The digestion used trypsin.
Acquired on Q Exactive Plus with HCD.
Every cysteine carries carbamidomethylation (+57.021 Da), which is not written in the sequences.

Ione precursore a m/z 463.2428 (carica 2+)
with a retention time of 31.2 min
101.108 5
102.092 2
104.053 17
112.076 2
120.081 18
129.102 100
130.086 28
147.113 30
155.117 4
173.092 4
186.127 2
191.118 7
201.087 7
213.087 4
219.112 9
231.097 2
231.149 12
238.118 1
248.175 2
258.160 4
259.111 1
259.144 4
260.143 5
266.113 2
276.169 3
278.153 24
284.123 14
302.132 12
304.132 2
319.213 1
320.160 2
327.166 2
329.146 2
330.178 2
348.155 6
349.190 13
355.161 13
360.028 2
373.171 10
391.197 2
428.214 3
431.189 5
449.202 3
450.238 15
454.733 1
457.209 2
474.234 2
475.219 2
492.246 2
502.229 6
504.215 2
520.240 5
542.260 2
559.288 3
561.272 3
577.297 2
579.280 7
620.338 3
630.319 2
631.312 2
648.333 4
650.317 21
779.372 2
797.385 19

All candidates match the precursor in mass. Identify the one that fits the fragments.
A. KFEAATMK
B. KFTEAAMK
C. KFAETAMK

It's C: KFAETAMK. b and y ion matches: 8 for A, 9 for B and 11 for C.

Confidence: near certain, 99%
Identified fragments: 129.102 [y1-H2O], 147.113 [y1], 130.086 [y1-NH3], 278.153 [y2], 650.317 [y6], 797.385 [y7], 120.081 [Imm-F], 104.053 [Imm-M], 450.238 [y4], 284.123 [internal-AET-H2O], 349.190 [y3], 302.132 [internal-AET], 373.171 [internal-AETA], 219.112 [internal-FA], 201.087 [internal-AE], 579.280 [y5], 191.118 [internal-FA-CO], 348.155 [internal-FAE], 101.108 [a1], 260.143 [y2-H2O], 173.092 [internal-TA], 259.144 [b2-NH3], 258.160 [b2-H2O], 648.333 [b6], 213.087 [internal-ET-H2O], 561.272 [y5-H2O], 449.202 [internal-FAET], 559.288 [b5-H2O], 620.338 [a6], 276.169 [b2], 631.312 [b6-NH3], 630.319 [b6-H2O], 330.178 [b3-NH3], 779.372 [b7], 248.175 [a2], 231.097 [internal-ET], 577.297 [b5], 304.132 [internal-TAM], 454.733 [prec-NH3++], 319.213 [a3]